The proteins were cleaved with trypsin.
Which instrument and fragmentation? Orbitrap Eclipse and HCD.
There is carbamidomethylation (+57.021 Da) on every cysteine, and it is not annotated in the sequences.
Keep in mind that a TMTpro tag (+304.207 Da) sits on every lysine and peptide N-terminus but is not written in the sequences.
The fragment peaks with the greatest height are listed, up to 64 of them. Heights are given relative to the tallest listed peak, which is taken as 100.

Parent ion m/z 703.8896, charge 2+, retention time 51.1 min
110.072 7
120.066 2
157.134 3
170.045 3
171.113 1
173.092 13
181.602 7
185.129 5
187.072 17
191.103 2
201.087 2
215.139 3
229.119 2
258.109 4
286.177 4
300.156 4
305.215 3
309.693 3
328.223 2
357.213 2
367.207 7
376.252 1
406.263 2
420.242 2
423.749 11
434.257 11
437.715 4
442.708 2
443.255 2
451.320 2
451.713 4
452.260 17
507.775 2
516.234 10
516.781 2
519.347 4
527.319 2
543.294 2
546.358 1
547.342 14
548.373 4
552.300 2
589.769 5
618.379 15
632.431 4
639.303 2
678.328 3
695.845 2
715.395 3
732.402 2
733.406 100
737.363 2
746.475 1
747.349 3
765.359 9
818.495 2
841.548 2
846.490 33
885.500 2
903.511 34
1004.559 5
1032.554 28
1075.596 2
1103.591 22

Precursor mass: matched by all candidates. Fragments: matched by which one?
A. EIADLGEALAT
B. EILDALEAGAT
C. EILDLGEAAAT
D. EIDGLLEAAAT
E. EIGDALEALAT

It's A: EIADLGEALAT. How many b and y ions does each candidate match? 10 for A, 6 for B, 5 for C, 4 for D and 7 for E.

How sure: firm
Peak identities: {"b4": 733.406, "b6": 903.511, "b5": 846.490, "b7": 1032.554, "b8": 1103.591, "AD internal": 187.072, "b3": 618.379, "b2": 547.342, "y2-H2O": 173.092, "b1": 434.257, "IA internal": 185.129, "a7": 1004.559, "IAD internal": 300.156, "a2": 519.347, "GEA internal": 258.109, "y3-H2O": 286.177, "b4-H2O": 715.395, "IA-CO internal": 157.134, "tag ion": 305.215, "y2": 191.103, "b6-H2O": 885.500, "a8": 1075.596, "EA internal": 201.087, "a5": 818.495, "a1": 406.263, "y4-H2O": 357.213, "DL internal": 229.119, "y1": 120.066, "LG internal": 171.113}